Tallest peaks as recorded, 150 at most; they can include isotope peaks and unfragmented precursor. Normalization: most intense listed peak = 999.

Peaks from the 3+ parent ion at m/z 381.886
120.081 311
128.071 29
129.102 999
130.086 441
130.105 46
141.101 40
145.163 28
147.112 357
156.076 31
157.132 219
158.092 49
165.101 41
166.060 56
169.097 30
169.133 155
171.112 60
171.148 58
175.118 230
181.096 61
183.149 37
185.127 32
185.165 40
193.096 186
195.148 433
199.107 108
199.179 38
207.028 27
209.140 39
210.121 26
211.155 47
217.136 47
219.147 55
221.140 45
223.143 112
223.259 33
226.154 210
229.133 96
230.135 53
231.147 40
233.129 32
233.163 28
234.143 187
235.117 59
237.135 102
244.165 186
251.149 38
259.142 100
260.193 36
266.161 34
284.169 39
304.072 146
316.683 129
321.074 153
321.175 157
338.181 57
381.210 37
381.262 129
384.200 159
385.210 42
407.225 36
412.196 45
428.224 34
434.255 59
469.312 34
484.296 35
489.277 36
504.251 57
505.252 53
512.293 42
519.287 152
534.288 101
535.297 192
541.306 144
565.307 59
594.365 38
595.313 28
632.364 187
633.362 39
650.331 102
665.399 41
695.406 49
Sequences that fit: {"KFVHPTLSSK": "very strong"}
Elemental formula: C53H86N14O14 | Theoretical neutral mass: 1142.6448 Da | Share of listed intensity explained: 42% | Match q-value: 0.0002 | Source protein: Receptor expression-enhancing protein 1 (Reep1, Q8BGH4) | Neutral mass: 1142.636 Da | Stretches of unproven order: K1-V3
Assigned peaks:
- 120.08: Imm-F
- 129.10: y1-H2O
- 130.09: y1-NH3
- 130.11: y1-H2O+i
- 147.11: y1
- 234.14: y2
- 259.14: b2-NH3
- 316.68: y6^2
- 321.18: y3
- 384.20: internal FVH
- 385.21: y7^2
- 434.26: y4
- 484.30: a4
- 512.29: b4
- 535.30: y5
- 632.36: y6
- 633.36: y6+i

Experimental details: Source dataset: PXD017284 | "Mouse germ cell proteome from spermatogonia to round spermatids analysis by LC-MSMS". The sample originates from Mus musculus. Sample conditions: material: male germ cells; fraction: fraction 5. The protease here was trypsin. Fragment spectra were generated by HCD and measured on Q Exactive HF.